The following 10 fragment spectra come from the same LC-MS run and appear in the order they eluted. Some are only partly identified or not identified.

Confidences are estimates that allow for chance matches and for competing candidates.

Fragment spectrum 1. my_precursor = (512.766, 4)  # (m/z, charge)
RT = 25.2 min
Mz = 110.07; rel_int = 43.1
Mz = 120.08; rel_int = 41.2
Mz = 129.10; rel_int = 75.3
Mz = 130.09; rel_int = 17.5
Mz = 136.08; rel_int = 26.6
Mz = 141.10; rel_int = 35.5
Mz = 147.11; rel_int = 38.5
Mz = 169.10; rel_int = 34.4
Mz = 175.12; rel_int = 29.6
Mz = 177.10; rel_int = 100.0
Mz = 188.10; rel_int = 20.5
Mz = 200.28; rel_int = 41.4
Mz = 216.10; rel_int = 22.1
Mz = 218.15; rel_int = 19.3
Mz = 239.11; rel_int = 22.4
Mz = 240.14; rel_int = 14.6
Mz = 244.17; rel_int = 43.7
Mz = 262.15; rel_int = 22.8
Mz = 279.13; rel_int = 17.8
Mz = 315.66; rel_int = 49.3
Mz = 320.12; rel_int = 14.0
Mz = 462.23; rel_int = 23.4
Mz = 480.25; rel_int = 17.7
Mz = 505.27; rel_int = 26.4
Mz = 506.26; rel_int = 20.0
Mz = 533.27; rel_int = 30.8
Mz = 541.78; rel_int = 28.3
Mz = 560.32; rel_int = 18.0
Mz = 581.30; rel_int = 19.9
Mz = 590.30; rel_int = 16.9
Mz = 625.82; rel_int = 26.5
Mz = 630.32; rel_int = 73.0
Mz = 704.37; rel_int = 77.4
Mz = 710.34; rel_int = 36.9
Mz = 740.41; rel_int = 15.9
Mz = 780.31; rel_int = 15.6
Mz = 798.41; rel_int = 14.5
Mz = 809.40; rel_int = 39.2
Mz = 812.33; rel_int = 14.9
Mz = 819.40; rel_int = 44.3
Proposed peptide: KKEEAPAE[+57.0215]AAPAPAPAAESR - 0.20 / KKE[+57.0215]EAPAEAAPAPAPAAESR - 0.20 / KKEE[+57.0215]APAEAAPAPAPAAESR - 0.20 / KK[+57.0215]EEAPAEAAPAPAPAAESR - 0.05 / other - 0.35
The peaks do not settle the modification site.
Peak annotations under the best match:
ion	m/z
b2^2	129.10
y1	175.12
int(APA)	240.14
y2	262.15
y6^2	315.66
y4	462.23
b9^2	506.26
y5	533.27
b10^2	541.78
b11-H2O^2	581.30
b11^2	590.30
b12^2	625.82
y6	630.32
y8	798.41

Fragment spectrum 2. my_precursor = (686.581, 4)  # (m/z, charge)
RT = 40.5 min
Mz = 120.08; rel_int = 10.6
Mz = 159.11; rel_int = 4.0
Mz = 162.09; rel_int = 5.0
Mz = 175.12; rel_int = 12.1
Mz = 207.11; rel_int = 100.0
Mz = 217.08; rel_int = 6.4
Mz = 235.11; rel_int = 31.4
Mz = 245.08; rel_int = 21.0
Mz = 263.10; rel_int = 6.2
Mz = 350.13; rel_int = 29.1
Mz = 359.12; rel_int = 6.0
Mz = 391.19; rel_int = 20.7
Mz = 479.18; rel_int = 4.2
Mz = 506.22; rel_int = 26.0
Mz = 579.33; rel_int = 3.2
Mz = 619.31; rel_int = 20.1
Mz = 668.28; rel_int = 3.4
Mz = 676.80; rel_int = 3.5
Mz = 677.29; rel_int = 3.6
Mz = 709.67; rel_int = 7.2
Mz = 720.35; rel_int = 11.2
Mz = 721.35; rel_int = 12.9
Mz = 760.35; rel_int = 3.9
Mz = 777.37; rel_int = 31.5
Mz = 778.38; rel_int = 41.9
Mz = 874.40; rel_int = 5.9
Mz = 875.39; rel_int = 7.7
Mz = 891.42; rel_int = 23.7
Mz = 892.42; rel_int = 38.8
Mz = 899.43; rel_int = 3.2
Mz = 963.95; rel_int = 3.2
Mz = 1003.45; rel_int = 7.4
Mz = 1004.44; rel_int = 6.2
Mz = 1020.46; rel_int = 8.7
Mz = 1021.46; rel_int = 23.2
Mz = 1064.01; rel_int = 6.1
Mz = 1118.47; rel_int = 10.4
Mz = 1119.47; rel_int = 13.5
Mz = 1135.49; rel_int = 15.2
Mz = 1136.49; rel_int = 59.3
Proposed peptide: VSDNTVTVEGKHEEKEDEHGFISR at M+1 - 0.60 / other - 0.40
Peak annotations:
ion	m/z
Imm-F	120.08
a2	159.11
y1	175.12
y5	579.33
y18^3	709.67
y15^2	899.43
y16^2	963.95
y18^2	1064.01

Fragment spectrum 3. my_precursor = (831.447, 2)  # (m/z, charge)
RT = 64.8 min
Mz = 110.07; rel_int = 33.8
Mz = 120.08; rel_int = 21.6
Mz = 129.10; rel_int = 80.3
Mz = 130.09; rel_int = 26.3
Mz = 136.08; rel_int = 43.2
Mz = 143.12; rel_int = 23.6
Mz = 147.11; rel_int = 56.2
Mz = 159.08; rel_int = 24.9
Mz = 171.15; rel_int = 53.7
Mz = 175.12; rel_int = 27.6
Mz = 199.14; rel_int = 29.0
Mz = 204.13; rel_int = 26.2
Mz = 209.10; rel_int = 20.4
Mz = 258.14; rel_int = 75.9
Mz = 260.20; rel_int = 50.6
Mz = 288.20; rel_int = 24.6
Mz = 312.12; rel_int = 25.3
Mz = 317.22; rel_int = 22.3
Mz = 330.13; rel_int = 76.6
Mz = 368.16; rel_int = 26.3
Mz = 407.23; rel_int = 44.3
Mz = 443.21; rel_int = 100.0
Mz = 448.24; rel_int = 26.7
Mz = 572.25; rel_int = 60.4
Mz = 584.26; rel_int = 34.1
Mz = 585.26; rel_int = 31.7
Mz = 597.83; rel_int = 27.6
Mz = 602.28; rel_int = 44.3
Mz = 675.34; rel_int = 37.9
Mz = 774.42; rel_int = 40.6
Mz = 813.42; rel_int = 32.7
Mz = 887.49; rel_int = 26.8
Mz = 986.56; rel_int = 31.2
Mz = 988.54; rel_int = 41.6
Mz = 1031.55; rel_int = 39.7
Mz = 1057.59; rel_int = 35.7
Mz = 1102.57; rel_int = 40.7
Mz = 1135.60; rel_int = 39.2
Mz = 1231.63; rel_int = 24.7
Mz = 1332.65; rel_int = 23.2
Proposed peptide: FGYVHAVSGPVVTAEK at M+1 - 0.90
Peak annotations:
ion	m/z
Imm-H	110.07
Imm-F	120.08
y1-H2O	129.10
y1-NH3	130.09
Imm-Y	136.08
y1	147.11
y2-H2O	258.14
b3	368.16
y4	448.24
y12^2	597.83
y9	887.49
y10	986.56
y11	1057.59

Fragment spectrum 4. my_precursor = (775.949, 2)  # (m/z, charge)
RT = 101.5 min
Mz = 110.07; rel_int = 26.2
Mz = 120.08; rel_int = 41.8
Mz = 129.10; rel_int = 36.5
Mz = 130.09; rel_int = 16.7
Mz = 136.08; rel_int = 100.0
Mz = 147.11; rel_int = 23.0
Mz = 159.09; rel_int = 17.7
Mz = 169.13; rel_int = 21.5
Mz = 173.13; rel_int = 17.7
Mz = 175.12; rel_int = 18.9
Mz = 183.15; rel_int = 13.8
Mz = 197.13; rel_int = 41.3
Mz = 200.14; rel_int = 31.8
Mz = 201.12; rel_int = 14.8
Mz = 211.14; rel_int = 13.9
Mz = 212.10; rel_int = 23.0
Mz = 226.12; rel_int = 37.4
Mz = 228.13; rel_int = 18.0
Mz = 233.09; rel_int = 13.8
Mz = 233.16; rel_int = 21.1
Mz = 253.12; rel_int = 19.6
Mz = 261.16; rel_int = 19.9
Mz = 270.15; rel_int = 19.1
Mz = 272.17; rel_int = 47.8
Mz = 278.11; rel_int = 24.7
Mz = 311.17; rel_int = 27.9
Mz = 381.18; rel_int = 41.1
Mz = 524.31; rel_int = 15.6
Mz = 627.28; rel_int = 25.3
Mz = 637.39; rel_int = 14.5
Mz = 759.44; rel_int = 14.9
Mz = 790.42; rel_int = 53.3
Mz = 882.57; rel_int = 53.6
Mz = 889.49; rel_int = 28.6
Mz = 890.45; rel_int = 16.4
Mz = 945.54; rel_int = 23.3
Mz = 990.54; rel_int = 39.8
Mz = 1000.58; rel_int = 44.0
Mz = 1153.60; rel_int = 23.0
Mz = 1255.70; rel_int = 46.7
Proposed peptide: VPVPNVSVVD[+57.0215]LTVR - 0.35 / other - 0.65
Peak annotations:
ion	m/z
a2	169.13
y1	175.12
b2	197.13
y8	945.54
y11	1255.70

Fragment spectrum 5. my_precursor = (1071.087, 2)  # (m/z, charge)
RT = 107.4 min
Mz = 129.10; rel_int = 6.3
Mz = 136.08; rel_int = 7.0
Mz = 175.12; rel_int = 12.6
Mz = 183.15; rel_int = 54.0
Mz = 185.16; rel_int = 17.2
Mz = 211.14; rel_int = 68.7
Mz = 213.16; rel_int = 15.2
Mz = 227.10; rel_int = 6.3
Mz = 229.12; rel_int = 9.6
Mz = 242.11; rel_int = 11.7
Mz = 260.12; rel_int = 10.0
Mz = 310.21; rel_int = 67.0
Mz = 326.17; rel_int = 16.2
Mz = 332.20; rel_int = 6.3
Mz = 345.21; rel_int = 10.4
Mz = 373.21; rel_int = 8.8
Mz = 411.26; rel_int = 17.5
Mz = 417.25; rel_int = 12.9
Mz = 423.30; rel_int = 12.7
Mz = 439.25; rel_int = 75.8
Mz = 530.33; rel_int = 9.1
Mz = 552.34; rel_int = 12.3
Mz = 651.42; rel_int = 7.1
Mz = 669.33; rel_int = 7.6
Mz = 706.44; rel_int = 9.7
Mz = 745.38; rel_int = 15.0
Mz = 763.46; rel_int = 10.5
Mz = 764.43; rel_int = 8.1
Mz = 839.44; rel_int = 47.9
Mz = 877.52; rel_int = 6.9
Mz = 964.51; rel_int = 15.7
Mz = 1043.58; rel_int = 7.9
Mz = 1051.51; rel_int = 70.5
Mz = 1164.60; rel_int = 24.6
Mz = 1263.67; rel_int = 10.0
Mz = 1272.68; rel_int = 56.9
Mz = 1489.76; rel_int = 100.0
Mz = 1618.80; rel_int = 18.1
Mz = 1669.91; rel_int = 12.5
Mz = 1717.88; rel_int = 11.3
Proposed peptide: IVPIVEPEVLPDGIHDLER at M+1 - 0.99
Peak annotations:
ion	m/z
y1	175.12
int(PI-CO)	183.15
a2	185.16
int(PI)	211.14
b2	213.16
int(EP)	227.10
int(VE)	229.12
b3	310.21
int(VEP)	326.17
y3	417.25
b4	423.30
int(PIVE)	439.25
y5	669.33
y13^2	745.38
y7	839.44
y17^2	964.51
y9	1051.51
y10	1164.60
y11	1263.67
y13	1489.76
y14	1618.80
y15	1717.88

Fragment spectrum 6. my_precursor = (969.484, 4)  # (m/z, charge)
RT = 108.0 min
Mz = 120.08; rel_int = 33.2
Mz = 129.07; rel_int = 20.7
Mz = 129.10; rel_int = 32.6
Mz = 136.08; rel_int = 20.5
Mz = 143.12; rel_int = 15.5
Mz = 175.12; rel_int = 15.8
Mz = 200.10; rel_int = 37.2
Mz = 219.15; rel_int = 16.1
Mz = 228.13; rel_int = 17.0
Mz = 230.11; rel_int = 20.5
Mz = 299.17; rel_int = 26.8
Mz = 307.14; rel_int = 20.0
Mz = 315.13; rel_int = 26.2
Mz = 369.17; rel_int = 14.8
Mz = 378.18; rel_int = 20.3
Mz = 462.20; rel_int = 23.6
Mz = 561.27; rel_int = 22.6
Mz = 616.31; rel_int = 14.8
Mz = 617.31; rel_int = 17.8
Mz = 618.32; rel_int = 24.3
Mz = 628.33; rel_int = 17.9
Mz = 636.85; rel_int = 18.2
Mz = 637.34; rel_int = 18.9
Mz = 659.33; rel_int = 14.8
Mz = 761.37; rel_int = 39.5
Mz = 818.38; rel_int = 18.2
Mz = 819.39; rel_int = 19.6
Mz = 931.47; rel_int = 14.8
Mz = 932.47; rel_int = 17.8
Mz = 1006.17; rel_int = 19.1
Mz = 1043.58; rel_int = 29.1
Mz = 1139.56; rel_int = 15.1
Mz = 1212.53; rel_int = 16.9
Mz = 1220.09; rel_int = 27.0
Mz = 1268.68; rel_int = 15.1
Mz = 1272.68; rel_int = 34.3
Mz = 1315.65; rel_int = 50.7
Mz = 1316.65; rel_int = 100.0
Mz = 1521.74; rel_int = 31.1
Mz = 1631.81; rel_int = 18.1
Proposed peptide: GAADFVAQVIVLNHPGQISNGYTPVLDC[+57.0215]HTAHIAC[+57.0215]K at M+1 - 0.75 / GAADFVAQVIVLN[+0.9840]HPGQISNGYTPVLDC[+57.0215]HTAHIAC[+57.0215]K - 0.05 / other - 0.20
The extra dalton could be deamidation or an isotope peak.
Peak annotations under the best match:
ion	m/z
Imm-F	120.08
b2	129.07
y1-H2O	129.10
Imm-Y	136.08
b3	200.10
int(VAQ)	299.17
y2	307.14
b4	315.13
y3	378.18
b5	462.20
b6	561.27
y5	628.33
y13^2	761.37
y10	1212.53
y22^2	1220.09
y13	1521.74

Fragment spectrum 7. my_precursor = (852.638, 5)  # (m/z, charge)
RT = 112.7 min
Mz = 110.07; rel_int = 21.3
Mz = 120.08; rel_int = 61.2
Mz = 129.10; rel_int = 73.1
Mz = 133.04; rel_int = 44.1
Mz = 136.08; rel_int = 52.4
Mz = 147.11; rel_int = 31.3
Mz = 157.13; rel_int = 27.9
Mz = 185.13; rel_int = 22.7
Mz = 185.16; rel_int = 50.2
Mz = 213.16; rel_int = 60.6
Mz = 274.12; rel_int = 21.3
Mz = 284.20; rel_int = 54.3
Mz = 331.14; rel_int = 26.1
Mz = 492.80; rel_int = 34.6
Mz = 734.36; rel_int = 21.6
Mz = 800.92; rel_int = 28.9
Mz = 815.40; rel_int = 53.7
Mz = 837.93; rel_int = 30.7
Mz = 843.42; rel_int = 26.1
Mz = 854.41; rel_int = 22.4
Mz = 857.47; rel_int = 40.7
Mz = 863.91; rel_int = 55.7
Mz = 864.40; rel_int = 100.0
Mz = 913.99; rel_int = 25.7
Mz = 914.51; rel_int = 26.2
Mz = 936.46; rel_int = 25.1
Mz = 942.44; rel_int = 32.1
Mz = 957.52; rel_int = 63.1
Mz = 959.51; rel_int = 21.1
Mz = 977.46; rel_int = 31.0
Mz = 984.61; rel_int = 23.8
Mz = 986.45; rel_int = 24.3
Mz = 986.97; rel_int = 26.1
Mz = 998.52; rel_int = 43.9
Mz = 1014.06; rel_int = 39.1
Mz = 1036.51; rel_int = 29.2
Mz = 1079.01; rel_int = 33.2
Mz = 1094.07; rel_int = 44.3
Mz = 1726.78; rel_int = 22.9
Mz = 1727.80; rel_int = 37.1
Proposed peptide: C[+57.0215]KFEPPLFHPNVYPSGTVC[+57.0215]LSLLDEEKDWRPAITIK at M+2 - 0.80 / C[+57.0215]KFEPPLFHPN[+0.9840]VYPSGTVC[+57.0215]LSLLDEEKDWRPAITIK at M+1 - 0.05
The extra dalton could be deamidation or an isotope peak.
Peak annotations under the best match:
ion	m/z
Imm-H	110.07
Imm-F	120.08
y1-H2O	129.10
a1	133.04
Imm-Y	136.08
y1	147.11
int(AI-CO)	157.13
int(AI)	185.13
b4-H2O^2	274.12
y8^2	492.80
y13^2	800.92
b13^2	815.40
b7-H2O	854.41
y14^2	857.47
y15^2	913.99
y16^2	957.52
b17-H2O^2	977.46
y8	984.61
y17^2	1014.06
y18^2	1094.07

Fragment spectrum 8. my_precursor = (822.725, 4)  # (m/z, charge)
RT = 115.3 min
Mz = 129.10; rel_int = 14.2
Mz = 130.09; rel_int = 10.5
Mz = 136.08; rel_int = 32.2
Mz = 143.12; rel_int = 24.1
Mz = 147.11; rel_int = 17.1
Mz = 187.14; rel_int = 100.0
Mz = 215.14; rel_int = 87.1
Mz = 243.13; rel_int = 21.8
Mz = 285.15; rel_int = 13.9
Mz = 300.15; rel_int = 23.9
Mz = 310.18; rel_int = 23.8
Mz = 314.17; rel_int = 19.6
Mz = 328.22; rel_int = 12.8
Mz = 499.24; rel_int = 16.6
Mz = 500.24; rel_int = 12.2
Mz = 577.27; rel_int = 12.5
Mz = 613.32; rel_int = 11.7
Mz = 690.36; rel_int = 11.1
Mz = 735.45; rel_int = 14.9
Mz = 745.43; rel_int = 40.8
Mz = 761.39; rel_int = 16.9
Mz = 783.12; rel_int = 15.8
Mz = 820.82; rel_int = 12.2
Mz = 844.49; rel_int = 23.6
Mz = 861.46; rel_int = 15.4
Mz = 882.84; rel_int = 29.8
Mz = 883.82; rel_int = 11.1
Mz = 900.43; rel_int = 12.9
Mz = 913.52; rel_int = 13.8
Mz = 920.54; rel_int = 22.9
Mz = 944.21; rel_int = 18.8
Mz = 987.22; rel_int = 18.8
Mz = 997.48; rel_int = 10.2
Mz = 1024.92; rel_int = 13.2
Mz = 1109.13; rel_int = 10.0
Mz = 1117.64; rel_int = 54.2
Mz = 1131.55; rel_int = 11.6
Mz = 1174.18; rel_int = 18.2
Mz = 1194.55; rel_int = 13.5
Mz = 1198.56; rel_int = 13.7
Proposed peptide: TLIEALDAILPPSRPTEKPLRLPLQDVYK at M+1 - 0.90
Peak annotations:
ion	m/z
y1-H2O	129.10
y1-NH3	130.09
Imm-Y	136.08
y1	147.11
a2	187.14
b2	215.14
int(IE)	243.13
int(ALD)	300.15
y2	310.18
int(IEA)	314.17
b3	328.22
y12^2	735.45
y19^3	745.43
y20^3	783.12
y21^3	820.82
y22^3	844.49
y23^3	882.84
y24^3	920.54
y25^3	944.21
y26^3	987.22
y27^3	1024.92
y19-NH3^2	1109.13
y19^2	1117.64
y20^2	1174.18

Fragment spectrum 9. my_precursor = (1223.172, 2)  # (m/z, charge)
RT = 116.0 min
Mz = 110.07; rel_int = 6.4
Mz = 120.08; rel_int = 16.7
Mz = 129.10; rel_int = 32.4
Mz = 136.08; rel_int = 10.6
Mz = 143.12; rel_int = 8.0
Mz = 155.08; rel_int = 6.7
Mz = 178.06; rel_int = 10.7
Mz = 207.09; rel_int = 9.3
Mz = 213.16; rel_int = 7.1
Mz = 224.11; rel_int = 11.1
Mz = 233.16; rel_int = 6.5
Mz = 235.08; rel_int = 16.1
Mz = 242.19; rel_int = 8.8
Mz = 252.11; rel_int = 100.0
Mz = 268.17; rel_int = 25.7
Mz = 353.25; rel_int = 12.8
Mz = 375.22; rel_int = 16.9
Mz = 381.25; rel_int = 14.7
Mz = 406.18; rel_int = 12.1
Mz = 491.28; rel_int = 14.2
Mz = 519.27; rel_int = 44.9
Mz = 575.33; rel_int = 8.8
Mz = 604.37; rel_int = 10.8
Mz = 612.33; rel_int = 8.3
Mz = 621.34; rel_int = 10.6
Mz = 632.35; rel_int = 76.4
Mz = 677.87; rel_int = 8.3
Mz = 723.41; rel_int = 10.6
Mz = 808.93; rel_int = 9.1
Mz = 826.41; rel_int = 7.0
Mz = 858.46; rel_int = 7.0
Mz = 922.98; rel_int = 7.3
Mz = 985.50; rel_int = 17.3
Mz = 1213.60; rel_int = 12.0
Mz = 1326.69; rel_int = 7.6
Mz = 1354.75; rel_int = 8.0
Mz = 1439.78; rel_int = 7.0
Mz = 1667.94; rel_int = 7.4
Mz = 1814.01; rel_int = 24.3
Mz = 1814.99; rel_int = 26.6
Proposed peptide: GH[+57.0215]PGIIPPNSTLIFDVELLKVE - 0.20 / [+57.0215]-GHPGIIPPNSTLIFDVELLKVE - 0.15 / other - 0.65
The peaks do not settle the modification site.
Peak annotations under the best match:
ion	m/z
Imm-H	110.07
Imm-F	120.08
int(PG)	155.08
a2	224.11
int(LK)	242.19
b2	252.11
int(PGI)	268.17
y3	375.22
int(PGII)	381.25
b4	406.18
b5	519.27
b12-H2O^2	612.33
b12^2	621.34
b6	632.35
b13^2	677.87
b15^2	808.93
b16^2	858.46
b17^2	922.98
b13	1354.75
y16	1814.01

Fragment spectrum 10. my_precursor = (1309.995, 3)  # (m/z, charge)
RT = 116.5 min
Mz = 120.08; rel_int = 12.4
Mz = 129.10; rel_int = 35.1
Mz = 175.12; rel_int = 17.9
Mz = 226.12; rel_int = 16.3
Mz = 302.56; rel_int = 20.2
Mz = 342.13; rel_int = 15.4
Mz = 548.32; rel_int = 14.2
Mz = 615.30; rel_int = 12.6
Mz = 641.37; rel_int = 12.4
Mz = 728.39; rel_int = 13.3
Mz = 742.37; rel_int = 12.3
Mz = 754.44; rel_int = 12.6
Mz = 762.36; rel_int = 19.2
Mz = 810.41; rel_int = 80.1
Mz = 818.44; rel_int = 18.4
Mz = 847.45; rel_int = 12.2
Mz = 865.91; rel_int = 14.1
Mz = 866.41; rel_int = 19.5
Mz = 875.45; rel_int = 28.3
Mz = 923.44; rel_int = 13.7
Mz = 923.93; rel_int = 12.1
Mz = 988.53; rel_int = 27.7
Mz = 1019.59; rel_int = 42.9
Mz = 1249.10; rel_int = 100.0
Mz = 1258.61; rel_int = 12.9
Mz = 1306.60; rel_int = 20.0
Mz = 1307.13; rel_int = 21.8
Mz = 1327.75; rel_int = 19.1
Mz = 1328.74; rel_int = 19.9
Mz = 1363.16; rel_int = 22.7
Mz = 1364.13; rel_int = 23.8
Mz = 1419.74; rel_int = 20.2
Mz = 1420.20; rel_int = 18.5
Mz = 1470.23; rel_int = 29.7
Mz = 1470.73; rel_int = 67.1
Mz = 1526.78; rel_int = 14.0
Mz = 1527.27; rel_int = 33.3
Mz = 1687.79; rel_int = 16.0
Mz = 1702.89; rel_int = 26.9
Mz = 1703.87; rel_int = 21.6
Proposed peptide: IFKDEELITLIDPILNVDDSNRDGYIDYPEFVR at M+1 - 0.90
Peak annotations:
ion	m/z
Imm-F	120.08
y1	175.12
b5-H2O	615.30
b6	762.36
y6	810.41
a7	847.45
y14^2	865.91
y14^2 13C	866.41
b7	875.45
y15^2	923.44
b8	988.53
y21^2	1249.10
y10	1258.61
y22^2	1306.60
y23^2	1363.16
y25^2	1470.23
y25^2 13C	1470.73
y26^2	1526.78
y26^2 13C	1527.27

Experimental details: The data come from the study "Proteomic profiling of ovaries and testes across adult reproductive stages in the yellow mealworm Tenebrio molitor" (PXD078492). Species: Tenebrio molitor. Gonad proteins digested to peptides; EASY-nLC 1200 with C18 trap and 15 cm analytical column, 120-min gradient, Q Exactive HF, data-dependent acquisition. Recorded for this sample: material: ovary; time: 1 days post-eclosion. The peptides come from proteins digested with trypsin. How were the spectra acquired? On Q Exactive HF, using HCD.